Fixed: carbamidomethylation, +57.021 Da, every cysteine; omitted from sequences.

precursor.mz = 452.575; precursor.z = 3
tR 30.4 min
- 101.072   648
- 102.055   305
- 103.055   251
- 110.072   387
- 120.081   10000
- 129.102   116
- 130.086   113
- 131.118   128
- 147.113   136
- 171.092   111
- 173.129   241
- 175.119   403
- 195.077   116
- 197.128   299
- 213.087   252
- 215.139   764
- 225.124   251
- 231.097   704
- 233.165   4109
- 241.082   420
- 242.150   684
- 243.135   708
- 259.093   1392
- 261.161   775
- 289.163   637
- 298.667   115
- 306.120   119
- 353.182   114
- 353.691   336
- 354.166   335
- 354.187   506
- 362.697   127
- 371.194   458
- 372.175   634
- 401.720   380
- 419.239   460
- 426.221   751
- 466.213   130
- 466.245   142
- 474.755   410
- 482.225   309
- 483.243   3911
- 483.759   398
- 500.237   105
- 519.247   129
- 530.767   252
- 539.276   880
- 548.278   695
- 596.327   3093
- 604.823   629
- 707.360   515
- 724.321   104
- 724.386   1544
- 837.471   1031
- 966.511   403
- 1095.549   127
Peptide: FLEELQLGHNR
Estimated confidence: very strong
Other possibilities: -
PTMs: none
Molecular formula: C60H94N18O18
Calculated monoisotopic mass: 1354.6993 Da
Bond coverage: 10 of 10
Source protein: Insulin-like growth factor-binding protein complex acid labile subunit (IGFALS, P35858)
Protein's organism: Homo sapiens
Stretches of unproven order: none
Ion assignments: y(1) 175.12 | y(2) 289.16 | y(3) 426.22 | y(4) 483.24 | y(5) 596.33 | y(5)²⁺ 298.67 | y(6) 724.39 | y(6)²⁺ 362.70 | y(7) 837.47 | y(7)²⁺ 419.24 | y(8) 966.51 | y(8)²⁺ 483.76 | y(9) 1095.55 | y(9)²⁺ 548.28 | y(10)²⁺ 604.82 | b(2) 261.16 | b(4) 519.25 | y(4)-NH3 466.21 | y(6)-NH3 707.36 | y(6)-NH3²⁺ 354.19 | y(8)-H2O²⁺ 474.76 | y(9)-H2O²⁺ 539.28 | a(2) 233.17 | internal-LE-CO 215.14 | internal-LE-H2O 225.12 | internal-EE-CO 231.10 | internal-EE-H2O 241.08 | internal-LQ 242.15 | internal-LE 243.14 | internal-EE 259.09 | internal-ELQ-H2O 353.18 | internal-LEE-H2O 354.17 | internal-ELQ 371.19 | internal-LEE 372.18 | internal-EELQ 500.24 | Q immonium 101.07 | E immonium 102.06 | H immonium 110.07 | F immonium 120.08

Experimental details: organism=Homo sapiens. Conditions of this sample: material: blood plasma. Fragment ions were generated by HCD.